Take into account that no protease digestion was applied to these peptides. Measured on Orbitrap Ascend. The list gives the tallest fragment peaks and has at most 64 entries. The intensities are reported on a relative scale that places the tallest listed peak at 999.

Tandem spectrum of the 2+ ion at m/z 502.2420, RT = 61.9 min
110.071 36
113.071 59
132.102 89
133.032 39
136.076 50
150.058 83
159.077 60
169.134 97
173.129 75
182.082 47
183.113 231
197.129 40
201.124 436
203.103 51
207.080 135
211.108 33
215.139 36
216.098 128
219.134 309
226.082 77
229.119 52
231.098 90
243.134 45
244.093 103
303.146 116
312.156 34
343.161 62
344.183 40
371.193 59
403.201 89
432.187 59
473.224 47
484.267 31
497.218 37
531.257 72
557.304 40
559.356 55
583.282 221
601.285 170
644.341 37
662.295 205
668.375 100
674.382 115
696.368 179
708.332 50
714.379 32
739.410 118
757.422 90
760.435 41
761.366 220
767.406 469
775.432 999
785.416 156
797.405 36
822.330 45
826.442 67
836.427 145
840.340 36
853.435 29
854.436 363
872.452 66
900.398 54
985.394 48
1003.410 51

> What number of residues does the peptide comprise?
9 residues long.

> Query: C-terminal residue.
Methionine (M).

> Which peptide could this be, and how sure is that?
TELEQPVGM (firm)

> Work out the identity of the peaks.
150.058 (y1+) | 203.103 (a2+) | 207.080 (y2+) | 231.098 (b2+) | 344.183 (b3+) | 371.193 (internal-LEQ) | 403.201 (y4+) | 473.224 (b4+) | 531.257 (y5+) | 601.285 (b5+) | 797.405 (b7+)
Likely co-fragmented peptide: EVTDRIASL (2+), giving 132.102 (y1+) | 219.134 (y2+) | 229.119 (b2+) | 559.356 (y5+) | 674.382 (y6+) | 714.379 (b6+) | 775.432 (y7+) | 785.416 (b7+) | 872.452 (b8+)